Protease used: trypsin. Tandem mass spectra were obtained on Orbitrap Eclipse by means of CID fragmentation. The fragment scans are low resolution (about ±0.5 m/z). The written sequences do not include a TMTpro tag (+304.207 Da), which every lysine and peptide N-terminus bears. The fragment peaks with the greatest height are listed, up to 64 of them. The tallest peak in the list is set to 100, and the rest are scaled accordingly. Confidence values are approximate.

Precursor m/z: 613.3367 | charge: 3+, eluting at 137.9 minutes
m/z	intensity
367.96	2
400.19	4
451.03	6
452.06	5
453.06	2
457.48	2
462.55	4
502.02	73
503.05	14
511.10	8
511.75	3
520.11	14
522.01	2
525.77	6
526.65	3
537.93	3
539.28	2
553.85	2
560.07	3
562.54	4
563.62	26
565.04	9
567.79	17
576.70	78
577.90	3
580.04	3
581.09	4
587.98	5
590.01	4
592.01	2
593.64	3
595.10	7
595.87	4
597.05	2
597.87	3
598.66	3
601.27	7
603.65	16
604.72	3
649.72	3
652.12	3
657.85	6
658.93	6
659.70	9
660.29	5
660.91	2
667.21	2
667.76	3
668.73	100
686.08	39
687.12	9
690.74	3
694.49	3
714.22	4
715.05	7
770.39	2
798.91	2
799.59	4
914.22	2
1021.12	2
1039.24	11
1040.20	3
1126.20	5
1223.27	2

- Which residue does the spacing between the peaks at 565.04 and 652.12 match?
  Gap of 87.08 observed, consistent with residue mass 87.03 for serine (S).

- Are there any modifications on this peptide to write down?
  Modifications to report: none.

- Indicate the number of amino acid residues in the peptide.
  14 amino acid residues.

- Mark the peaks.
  {"502.02": "y4", "686.08": "y6", "400.19": "y7^2", "914.22": "y8", "593.64": "y11^2", "565.04": "b2", "652.12": "b3", "1039.24": "b7", "520.11": "b7^2", "576.70": "b8^2", "668.73": "b10^2", "567.79": "b8-18^2", "659.70": "b10-18^2", "603.65": "b9-18^2 or b9-17^2", "503.05": "y4+i", "687.12": "y6+i", "1040.20": "b7+i"}

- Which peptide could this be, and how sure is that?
  1. FISTNGDIAIPTER (99%)